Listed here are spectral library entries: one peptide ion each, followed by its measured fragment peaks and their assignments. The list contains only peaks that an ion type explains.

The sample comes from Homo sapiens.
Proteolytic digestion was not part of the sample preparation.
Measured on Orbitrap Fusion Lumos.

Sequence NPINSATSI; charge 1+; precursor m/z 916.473
184.107 14 a2
212.103 18 b2
219.134 5 y2
273.118 10 internal NSA
315.165 5 internal INS
320.181 5 y3
325.186 100 b3
374.166 10 internal NSAT
412.218 9 internal PINS
422.203 21 b4-NH3
439.229 24 b4
509.234 14 b5-NH3
526.260 16 b5
579.288 22 b6-H2O
580.271 7 b6-NH3
597.296 10 b6
698.343 7 b7
Assignment confidence: 99%